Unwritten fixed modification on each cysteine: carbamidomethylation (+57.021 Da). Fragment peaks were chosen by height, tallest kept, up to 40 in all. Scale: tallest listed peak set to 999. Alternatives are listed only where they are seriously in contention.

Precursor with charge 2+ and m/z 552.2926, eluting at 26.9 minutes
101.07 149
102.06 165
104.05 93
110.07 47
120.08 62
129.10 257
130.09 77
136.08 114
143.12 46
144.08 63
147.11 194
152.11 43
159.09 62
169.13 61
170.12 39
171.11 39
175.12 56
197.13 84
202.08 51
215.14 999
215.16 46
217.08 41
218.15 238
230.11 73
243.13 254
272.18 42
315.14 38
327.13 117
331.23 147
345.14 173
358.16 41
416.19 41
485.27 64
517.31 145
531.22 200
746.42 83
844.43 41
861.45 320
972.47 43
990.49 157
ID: LEDTQWIAK
ID confidence: 0.99
PTMs: none
Elemental formula: C50H78N12O16
Calculated mass: 1102.5659 Da
Explained intensity: 80%
Backbone bonds with an ion: 7 of 8
Protein match: N-acetylmuramoyl-L-alanine amidase (LOC106564993, A0A1S3L7S4)
Position in protein: 276-284
Organism: Salmo salar
Annotation:
m/z 147.11: y1
m/z 218.15: y2
m/z 331.23: y3
m/z 517.31: y4
m/z 746.42: y6
m/z 861.45: y7
m/z 990.49: y8
m/z 243.13: b2
m/z 358.16: b3
m/z 129.10: y1-H2O
m/z 130.09: y1-NH3
m/z 844.43: y7-NH3
m/z 972.47: y8-H2O
m/z 215.14: a2
m/z 217.08: int DT
m/z 230.11: int TQ
m/z 315.14: int QW
m/z 327.13: int DTQ-H2O
m/z 345.14: int DTQ
m/z 531.22: int DTQW
m/z 101.07: imm. Q
m/z 102.06: imm. E
m/z 159.09: imm. W

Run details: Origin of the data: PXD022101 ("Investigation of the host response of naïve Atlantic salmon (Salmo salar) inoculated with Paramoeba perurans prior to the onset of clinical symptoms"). The sample was obtained from Salmo salar. Conditions of this sample: material: blood serum. Enzyme used for proteolysis: trypsin. The instrument in this experiment was Q Exactive; ions were fragmented by HCD.